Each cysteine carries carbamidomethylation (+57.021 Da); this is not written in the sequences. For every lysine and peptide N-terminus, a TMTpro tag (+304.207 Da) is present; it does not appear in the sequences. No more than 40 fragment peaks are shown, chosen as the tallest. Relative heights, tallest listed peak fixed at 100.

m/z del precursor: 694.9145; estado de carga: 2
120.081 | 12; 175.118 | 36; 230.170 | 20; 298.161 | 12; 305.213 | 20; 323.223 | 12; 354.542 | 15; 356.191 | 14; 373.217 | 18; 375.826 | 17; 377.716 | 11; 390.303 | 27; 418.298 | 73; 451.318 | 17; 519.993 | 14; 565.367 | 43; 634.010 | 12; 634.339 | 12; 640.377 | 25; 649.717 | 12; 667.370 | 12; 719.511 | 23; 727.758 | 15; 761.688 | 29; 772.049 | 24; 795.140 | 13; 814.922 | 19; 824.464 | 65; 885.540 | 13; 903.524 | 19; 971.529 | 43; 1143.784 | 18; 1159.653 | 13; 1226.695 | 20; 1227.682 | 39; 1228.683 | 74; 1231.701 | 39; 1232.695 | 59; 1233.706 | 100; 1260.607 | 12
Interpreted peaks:
175.118,y1
373.217,y3
640.377,y6
824.464,y8
971.529,y9
418.298,b1
565.367,b2
903.524,b6
356.191,y3-NH3
390.303,a1
120.081,F immonium
305.213,whole tag
Assignment: LFPSPGLPTR - almost certain, 99%
Elemental formula: C59[13C]7H106N14[15N]2O16 | Precursor mass error: -0.3 ppm | Backbone bonds with an ion: 6 of 9 | Protein match: Patatin-like phospholipase domain-containing protein 6 (PNPLA6, Q8IY17) | Organism: Homo sapiens

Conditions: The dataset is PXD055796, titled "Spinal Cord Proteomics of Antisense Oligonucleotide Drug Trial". Species of origin: Homo sapiens. Recorded for this sample: run type: fraction series; material: spinal cord tissue; extract: high-pH reversed-phase peptide fraction; fraction: 28. Protein digestion was performed with trypsin. Which instrument and fragmentation? Orbitrap Astral and HCD.